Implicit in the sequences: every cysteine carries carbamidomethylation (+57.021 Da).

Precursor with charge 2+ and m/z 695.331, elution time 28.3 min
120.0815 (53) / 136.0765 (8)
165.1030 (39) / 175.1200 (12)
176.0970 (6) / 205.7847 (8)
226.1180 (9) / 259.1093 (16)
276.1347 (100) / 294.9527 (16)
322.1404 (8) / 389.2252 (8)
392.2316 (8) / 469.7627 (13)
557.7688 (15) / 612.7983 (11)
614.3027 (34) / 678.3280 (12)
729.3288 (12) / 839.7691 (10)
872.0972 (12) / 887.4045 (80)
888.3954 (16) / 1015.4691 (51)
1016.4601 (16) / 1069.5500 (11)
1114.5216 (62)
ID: FQVQGTDSHNTR, probability 0.99
PTMs: none | Formula: C57H88N20O21 | Intensity explained: 69% | Bond coverage: 6 of 11 | From protein: Villin-like protein (VILL, O15195) | Protein positions: 511-522 | Species: Homo sapiens | Measured neutral mass: 1388.647 Da
Peak identities: {"175.1200": "y1", "614.3027": "y5", "729.3288": "y6", "887.4045": "y8", "1015.4691": "y9", "1114.5216": "y10", "557.7688": "y10++", "276.1347": "b2", "612.7983": "y11-H2O++", "259.1093": "b2-NH3", "120.0815": "immonium F"}

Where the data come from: The sample comes from Homo sapiens. Fragmentation: HCD.